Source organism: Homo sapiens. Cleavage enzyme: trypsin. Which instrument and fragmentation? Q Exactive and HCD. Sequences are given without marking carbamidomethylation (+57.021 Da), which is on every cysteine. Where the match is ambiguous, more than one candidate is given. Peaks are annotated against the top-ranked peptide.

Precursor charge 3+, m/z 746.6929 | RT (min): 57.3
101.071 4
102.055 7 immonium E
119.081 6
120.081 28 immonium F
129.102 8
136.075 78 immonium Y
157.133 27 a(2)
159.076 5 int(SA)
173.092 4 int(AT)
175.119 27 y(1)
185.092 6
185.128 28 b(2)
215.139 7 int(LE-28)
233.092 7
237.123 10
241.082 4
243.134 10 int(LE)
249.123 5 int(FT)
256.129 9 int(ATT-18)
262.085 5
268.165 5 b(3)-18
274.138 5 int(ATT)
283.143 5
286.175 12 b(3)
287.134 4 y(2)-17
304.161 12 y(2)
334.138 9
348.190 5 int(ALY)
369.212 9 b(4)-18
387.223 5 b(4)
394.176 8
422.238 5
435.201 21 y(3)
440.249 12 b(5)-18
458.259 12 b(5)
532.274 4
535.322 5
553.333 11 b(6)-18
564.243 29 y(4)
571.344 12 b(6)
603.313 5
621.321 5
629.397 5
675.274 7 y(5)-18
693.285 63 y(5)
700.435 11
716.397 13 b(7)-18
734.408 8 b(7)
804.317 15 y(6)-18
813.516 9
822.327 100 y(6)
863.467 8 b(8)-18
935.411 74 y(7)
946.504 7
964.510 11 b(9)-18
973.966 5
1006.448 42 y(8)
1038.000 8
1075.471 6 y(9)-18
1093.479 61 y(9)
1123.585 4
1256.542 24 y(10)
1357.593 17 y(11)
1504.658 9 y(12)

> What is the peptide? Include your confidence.
#1 LATTALYFTYSALEEEMER, 99%

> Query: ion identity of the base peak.
The annotation at m/z 822.327 is y(6), which stands for the last 6 residues (EEEMER), charge 1+.